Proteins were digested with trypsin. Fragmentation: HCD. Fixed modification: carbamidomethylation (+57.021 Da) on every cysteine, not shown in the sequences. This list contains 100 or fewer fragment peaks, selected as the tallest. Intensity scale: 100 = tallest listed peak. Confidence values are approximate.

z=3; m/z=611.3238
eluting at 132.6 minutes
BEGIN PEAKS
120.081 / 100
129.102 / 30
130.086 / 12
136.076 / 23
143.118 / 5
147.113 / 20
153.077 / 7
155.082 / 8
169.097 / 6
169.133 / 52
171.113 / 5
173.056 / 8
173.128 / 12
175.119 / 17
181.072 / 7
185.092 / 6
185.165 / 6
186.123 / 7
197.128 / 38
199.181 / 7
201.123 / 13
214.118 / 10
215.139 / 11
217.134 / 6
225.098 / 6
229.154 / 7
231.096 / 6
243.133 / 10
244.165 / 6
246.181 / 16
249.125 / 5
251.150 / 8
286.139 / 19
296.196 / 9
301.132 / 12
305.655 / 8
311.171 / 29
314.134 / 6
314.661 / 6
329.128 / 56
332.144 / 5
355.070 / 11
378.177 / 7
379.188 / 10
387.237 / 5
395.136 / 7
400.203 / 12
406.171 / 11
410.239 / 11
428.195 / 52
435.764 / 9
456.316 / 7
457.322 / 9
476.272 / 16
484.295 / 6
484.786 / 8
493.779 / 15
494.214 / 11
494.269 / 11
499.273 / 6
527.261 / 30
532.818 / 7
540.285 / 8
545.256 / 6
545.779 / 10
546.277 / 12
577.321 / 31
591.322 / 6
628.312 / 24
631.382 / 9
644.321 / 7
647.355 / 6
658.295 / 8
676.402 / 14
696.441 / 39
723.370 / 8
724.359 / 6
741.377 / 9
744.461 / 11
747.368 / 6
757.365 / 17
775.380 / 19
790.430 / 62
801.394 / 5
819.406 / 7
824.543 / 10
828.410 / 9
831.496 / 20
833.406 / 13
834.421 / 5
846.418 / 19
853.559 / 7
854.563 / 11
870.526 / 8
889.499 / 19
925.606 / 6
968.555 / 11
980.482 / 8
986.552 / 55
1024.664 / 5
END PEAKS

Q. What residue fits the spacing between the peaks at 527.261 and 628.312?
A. A gap of 101.051 fits threonine (T), residue mass 101.048.

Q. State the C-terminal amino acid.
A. It is lysine (K).

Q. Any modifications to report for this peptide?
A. Yes, carbamylation on the N-terminus.

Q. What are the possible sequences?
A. [Carbamyl]-PGMVVTFAPVNVTTEVK
Match confidence: very high, 99%

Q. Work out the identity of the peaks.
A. 120.081 imm. F, 129.102 y(1)-H2O, 130.086 y(1)-NH3, 147.113 y(1), 169.097 internal AP, 169.133 internal PV-CO, 173.128 internal VT-CO, 186.123 internal VN-CO, 197.128 internal PV, 201.123 internal VT, 214.118 internal VN, 229.154 y(2)-NH3, 231.096 internal TE, 246.181 y(2), 249.125 internal TF, 301.132 a(3), 311.171 internal PVN, 314.134 internal TTE-H2O, 329.128 b(3), 332.144 internal TTE, 400.203 a(4), 410.239 internal PVNV, 428.195 b(4), 476.272 y(4), 493.779 y(9)(2+), 499.273 a(5), 527.261 b(5), 577.321 y(5), 628.312 b(6), 757.365 b(7)-H2O, 775.380 b(7), 790.430 y(7), 828.410 b(8)-H2O, 846.418 b(8), 889.499 y(8), 986.552 y(9)

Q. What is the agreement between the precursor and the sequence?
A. From the calculated m/z, 611.3256, an error of -2.9 ppm follows.

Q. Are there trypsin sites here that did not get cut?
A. The peptide contains none.

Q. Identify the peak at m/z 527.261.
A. The annotation at m/z 527.261 is b(5), which stands for the first 5 residues (PGMVV), charge 1+.